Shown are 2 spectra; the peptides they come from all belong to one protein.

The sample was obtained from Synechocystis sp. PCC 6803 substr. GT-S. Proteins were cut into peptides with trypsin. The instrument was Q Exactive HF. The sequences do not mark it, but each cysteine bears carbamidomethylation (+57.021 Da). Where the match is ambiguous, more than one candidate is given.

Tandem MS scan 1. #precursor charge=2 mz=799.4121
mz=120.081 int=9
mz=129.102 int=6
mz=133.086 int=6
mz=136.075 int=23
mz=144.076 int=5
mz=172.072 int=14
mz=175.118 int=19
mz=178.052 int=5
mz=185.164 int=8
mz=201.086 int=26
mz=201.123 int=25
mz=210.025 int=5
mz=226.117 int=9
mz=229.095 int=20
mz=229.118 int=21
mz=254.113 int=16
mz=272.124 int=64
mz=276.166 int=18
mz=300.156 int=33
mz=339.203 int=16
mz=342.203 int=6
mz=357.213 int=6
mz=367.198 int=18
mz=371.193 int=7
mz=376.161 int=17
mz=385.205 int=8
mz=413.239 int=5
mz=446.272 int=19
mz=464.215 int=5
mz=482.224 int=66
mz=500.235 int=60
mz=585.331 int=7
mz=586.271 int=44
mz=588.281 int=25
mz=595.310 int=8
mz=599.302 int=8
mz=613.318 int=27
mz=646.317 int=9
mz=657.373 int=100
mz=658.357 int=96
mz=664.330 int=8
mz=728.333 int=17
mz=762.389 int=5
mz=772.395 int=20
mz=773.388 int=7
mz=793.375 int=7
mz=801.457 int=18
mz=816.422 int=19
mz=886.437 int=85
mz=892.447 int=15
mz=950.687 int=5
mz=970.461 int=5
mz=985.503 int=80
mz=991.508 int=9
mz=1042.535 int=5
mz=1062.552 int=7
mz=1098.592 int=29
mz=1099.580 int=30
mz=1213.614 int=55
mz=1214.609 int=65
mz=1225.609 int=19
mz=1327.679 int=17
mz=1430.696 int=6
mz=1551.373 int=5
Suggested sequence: EAALDIVNDPNGITR
Confidence: 0.99
Ions assigned:
internal NG-CO 144.076
internal NG 172.072
y1 175.118
b2 201.086
internal LD-CO 201.123
internal LD 229.118
b3-H2O 254.113
b3 272.124
y2 276.166
internal ALD 300.156
internal LDI 342.203
a4 357.213
b4-H2O 367.198
internal AALD 371.193
b4 385.205
internal ALDI 413.239
y4 446.272
b5-H2O 482.224
b5 500.235
b6-H2O 595.310
b6 613.318
y6 657.373
y7 772.395
y8 886.437
y9 985.503
y10 1098.592
y11 1213.614
y11 M+1 1214.609

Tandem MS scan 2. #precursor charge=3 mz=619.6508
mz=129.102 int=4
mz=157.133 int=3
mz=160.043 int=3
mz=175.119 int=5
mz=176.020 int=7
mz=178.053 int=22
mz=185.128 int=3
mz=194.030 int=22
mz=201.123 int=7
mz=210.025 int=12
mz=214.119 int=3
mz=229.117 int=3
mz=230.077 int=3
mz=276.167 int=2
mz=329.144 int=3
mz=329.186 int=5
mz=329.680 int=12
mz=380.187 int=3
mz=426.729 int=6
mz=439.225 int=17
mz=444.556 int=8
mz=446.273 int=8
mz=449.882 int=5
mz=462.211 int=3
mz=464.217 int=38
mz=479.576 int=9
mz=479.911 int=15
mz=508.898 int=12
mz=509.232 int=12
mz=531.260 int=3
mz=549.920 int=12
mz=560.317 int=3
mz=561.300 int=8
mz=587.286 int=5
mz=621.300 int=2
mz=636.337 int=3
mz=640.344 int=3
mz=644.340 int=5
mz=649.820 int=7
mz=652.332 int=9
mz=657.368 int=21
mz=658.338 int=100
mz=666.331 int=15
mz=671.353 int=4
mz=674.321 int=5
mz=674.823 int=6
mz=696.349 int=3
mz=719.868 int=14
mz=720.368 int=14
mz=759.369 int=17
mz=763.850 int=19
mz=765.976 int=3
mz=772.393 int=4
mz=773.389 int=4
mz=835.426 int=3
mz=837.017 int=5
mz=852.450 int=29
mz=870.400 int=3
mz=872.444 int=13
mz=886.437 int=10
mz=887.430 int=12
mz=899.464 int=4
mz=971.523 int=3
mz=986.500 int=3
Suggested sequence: MKEAALDIVNDPNGITR
Confidence: 0.90
Ions assigned:
y1 175.119
y2 276.167
y6++ 329.186
b7++ 380.187
y4 446.273
b5 531.260
y5 560.317
y6-NH3 640.344
b6 644.340
y6 657.368
b7 759.369
y7 772.393
b8 872.444
y8 886.437
b9 971.523

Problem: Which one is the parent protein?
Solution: C-phycocyanin beta subunit (cpcB, Q54714).

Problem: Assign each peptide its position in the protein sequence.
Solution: MKEAALDIVNDPNGITR (134-150), EAALDIVNDPNGITR (136-150).

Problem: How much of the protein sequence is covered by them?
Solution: Residues covered: 17; residues in the protein: 172; coverage: 10%.